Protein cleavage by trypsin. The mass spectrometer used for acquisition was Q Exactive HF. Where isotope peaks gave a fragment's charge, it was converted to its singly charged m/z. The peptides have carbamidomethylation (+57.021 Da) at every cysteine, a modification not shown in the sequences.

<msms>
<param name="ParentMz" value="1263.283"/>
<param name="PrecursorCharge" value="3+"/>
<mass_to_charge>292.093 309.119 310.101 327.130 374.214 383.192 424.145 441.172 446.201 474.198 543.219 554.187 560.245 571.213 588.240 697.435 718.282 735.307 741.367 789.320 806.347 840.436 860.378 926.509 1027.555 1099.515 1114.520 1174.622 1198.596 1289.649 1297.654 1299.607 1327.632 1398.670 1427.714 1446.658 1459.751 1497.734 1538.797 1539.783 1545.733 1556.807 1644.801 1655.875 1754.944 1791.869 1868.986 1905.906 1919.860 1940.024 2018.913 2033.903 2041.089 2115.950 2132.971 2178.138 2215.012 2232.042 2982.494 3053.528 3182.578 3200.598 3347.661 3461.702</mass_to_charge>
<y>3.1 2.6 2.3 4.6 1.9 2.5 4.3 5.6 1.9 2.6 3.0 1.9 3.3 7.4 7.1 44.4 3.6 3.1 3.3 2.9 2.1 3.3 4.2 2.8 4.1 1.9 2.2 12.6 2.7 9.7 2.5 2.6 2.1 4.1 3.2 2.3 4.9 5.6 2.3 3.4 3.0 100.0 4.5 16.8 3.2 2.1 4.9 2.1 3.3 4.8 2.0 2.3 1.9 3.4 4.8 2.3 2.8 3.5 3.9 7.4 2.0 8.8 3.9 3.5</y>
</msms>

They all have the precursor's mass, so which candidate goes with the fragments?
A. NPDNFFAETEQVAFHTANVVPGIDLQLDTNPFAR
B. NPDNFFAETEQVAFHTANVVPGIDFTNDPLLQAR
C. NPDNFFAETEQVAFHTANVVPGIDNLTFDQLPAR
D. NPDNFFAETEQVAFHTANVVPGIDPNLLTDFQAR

Result: B, NPDNFFAETEQVAFHTANVVPGIDFTNDPLLQAR.

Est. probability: 99%
Interpreted peaks:
309.119	b3-H2O
310.101	b3-NH3
327.130	b3
374.214	y3
383.192	int PGID
424.145	b4-NH3
441.172	b4
474.198	int PDNF
560.245	a5
571.213	b5-NH3
588.240	b5
697.435	y6
718.282	b6-NH3
735.307	b6
789.320	b7-NH3
806.347	b7
926.509	y8
1027.555	y9
1174.622	y10
1289.649	y11
1459.751	y13
1538.797	y14-H2O
1539.783	y14-NH3
1556.807	y14
1655.875	y15
1754.944	y16
1868.986	y17
1919.860	b17
1940.024	y18
2033.903	b18
2041.089	y19
2115.950	b19-NH3
2132.971	b19
2178.138	y20
2215.012	b20-NH3
2232.042	b20
2982.494	y27
3053.528	y28
3182.578	y29-H2O
3200.598	y29
3347.661	y30
3461.702	y31